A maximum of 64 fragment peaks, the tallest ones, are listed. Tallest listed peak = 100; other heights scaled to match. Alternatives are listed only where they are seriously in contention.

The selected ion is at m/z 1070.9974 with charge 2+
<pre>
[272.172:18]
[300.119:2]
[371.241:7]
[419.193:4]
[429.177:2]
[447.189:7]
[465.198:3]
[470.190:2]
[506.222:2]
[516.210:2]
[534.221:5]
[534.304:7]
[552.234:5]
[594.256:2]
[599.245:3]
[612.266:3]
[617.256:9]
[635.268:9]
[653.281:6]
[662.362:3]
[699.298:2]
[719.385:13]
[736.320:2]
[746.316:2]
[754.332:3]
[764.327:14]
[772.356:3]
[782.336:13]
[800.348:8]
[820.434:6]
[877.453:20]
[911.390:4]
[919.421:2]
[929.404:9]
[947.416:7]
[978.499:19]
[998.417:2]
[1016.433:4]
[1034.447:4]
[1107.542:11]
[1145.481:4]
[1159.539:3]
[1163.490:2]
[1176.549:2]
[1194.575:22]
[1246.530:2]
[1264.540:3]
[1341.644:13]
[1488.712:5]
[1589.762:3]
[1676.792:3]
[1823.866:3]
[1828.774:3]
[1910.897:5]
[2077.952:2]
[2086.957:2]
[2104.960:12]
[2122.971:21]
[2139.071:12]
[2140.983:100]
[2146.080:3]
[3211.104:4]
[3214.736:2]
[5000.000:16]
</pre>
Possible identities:
1. ETSFSTFFSETGTGQYVPR (99%)
Modifications: none | Formula: C96H137N23O33 | Calculated mass: 2139.9749 Da | Error: +2.5 ppm | Backbone bonds with an ion: 16 of 18 | Measured neutral mass: 2139.980 Da
Fragment matches:
y2	272.17
b3-H2O	300.12
y3	371.24
b4-H2O	447.19
b4	465.20
b5-H2O	534.22
y4	534.30
b5	552.23
b6-H2O	635.27
b6	653.28
y5	662.36
y6	719.39
a7	772.36
b7-H2O	782.34
b7	800.35
y7	820.43
y8	877.45
a8	919.42
b8-H2O	929.40
b8	947.42
y9	978.50
b9-H2O	1016.43
b9	1034.45
y10	1107.54
b10-H2O	1145.48
b10	1163.49
y11	1194.58
b11-H2O	1246.53
b11	1264.54
y12	1341.64
y13	1488.71
y14	1589.76
y15	1676.79
y16	1823.87
y17	1910.90
precursor	2140.98

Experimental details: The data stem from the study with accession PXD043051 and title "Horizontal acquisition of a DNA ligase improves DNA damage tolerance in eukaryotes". The sample derives from Adineta vaga. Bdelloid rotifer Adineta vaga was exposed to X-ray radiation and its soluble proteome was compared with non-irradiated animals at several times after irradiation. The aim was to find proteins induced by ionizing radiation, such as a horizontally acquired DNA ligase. Digest: trypsin. The peptides were measured on timsTOF Pro.